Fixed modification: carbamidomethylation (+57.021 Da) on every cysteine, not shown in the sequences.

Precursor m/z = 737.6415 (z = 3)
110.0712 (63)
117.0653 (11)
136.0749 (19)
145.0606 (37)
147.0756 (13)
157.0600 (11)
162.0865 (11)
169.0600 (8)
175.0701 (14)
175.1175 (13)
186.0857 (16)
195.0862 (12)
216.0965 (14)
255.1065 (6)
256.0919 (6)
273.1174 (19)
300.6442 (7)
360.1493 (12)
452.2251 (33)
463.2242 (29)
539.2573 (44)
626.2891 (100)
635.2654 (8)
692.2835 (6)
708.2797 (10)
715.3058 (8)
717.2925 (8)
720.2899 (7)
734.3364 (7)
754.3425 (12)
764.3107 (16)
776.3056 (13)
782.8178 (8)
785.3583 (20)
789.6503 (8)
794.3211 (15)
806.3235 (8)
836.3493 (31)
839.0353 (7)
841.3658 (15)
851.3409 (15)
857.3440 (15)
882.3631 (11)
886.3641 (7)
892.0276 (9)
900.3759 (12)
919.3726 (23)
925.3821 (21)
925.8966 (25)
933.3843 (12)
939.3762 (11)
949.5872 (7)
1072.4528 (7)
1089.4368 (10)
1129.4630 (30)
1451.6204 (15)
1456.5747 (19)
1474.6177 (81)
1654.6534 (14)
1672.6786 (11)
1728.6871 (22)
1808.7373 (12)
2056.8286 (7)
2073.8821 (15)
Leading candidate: ATGSGFSMTFSSSSYSSSGYGR
How sure: 0.60
Alternative assignments: none of these - 0.40
Ion assignments: y6 (626.2891) | y5 (539.2573) | y4 (452.2251) | immonium Y (136.0749) | y1 (175.1175) | b17 (1672.6786)

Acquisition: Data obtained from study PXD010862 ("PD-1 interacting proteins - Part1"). The biological material was derived from Mus musculus. Enzymatic digestion was performed using trypsin. Instrument | Orbitrap Fusion Lumos. Where isotope peaks gave a fragment's charge, it was converted to its singly charged m/z.